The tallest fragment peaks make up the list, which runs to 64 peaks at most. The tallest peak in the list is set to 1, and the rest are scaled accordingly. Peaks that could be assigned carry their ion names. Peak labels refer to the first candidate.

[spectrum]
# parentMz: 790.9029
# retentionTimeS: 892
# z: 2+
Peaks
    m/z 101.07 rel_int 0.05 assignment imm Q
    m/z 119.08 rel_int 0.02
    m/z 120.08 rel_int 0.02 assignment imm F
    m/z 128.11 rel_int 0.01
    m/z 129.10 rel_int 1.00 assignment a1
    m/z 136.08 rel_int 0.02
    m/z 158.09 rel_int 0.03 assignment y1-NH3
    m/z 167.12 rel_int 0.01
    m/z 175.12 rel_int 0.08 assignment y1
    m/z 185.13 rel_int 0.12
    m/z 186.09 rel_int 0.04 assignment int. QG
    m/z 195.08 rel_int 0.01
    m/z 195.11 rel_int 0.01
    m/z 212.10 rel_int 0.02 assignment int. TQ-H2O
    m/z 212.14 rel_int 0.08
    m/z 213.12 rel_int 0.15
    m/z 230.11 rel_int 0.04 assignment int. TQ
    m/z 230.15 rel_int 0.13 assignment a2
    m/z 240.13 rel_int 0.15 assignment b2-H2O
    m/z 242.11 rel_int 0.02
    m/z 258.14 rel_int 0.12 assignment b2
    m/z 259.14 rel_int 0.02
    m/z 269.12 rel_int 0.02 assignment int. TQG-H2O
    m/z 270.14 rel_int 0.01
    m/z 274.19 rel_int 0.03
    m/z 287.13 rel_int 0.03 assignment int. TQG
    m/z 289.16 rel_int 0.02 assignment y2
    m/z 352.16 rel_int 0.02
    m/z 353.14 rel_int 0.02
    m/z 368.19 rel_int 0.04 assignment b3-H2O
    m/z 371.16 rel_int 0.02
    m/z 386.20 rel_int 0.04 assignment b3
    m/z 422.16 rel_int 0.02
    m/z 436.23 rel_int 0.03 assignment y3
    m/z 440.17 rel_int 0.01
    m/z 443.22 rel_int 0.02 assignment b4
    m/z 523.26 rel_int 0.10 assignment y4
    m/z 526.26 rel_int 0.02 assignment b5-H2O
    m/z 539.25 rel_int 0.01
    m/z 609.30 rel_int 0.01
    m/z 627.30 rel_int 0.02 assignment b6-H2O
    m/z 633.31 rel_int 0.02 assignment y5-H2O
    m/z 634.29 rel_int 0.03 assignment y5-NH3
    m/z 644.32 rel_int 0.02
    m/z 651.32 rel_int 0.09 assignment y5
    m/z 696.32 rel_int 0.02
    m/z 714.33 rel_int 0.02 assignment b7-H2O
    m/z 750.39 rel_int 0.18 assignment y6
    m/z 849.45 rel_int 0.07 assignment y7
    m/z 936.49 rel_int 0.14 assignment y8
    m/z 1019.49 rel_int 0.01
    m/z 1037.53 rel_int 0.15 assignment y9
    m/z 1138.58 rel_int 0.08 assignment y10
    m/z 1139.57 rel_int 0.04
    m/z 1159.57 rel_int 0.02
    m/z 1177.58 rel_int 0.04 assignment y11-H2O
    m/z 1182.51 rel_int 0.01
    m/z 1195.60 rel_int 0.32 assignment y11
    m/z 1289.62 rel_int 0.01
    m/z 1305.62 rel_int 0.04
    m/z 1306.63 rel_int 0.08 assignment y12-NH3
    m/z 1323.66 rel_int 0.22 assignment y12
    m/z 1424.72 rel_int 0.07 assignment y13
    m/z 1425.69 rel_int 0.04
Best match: (cam)-VTQGTTSVVQSFNR
Estimated confidence: 80%
Observed mass: 1579.791 Da

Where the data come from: Digestion: trypsin. Mass spectrometer Q Exactive HF, fragmentation HCD.